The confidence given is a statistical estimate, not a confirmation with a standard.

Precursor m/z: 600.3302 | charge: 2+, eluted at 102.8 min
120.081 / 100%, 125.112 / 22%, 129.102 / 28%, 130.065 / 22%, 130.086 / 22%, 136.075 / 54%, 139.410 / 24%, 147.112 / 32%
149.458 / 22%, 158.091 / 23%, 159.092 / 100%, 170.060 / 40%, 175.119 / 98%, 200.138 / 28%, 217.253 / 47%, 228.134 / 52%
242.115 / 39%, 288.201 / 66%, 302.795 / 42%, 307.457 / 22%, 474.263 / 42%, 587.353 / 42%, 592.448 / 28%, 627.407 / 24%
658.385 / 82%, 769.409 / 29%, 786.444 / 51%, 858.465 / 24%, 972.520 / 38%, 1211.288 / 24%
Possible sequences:
1. INWQAIGEIR, 99%
Elemental formula: C54H86N16O15 | Share of listed intensity explained: 51% | From protein: tRNA-dihydrouridine(16) synthase (dusC, B4ESW1) | Protein's organism: Proteus mirabilis | Order taken from the database: I1-N2, G7-E8
Fragment annotation:
m/z 175.119: y1
m/z 288.201: y2
m/z 474.263: y4
m/z 587.353: y5
m/z 658.385: y6
m/z 786.444: y7
m/z 972.520: y8
m/z 228.134: b2
m/z 158.091: y1-NH3
m/z 769.409: y7-NH3
m/z 200.138: a2
m/z 159.092: immonium W

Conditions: The study covers Candida albicans and Proteus mirabilis HI4320. Experimental condition: strain: HI4320; medium: KBM cell culture medium; treatment: none (unconditioned medium); time: 5 h. Protein digestion was performed with trypsin. Source instrument: Q Exactive HF.